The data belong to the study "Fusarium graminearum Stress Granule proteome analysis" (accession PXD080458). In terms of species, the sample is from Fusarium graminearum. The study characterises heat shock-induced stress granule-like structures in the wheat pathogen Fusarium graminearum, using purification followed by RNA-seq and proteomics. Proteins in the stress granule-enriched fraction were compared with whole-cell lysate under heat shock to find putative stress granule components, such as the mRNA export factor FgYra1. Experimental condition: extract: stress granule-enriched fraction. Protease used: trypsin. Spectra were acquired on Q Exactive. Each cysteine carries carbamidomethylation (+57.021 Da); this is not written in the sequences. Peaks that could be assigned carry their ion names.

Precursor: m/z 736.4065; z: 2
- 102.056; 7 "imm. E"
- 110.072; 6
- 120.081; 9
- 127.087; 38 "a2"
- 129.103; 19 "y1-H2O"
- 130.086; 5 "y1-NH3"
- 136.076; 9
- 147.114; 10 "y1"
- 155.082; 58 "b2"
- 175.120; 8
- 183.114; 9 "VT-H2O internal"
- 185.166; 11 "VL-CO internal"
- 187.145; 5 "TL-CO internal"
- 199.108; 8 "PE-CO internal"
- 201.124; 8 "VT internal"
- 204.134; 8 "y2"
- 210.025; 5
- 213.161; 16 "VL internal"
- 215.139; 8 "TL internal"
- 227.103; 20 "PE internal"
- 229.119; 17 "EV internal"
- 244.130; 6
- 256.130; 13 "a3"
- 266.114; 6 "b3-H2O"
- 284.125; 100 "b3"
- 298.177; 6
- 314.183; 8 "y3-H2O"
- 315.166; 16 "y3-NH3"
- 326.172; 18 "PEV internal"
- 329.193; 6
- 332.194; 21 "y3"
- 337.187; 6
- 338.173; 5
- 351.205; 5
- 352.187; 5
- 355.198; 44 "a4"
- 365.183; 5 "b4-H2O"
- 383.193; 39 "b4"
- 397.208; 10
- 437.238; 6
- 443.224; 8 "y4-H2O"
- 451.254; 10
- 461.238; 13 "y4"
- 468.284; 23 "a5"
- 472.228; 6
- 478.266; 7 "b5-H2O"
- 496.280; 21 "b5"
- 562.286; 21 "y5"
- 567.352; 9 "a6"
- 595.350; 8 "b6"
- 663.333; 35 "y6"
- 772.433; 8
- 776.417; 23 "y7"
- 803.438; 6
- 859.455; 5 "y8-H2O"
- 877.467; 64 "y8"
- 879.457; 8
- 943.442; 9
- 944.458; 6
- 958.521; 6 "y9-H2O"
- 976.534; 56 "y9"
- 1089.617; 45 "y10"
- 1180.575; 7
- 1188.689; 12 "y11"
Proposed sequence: GPEVLVTLTTEQGK
Certainty: high, 99%
Chemical formula: C64H110N16O23
Matched intensity: 85%
Cleavages seen: 12 of 13
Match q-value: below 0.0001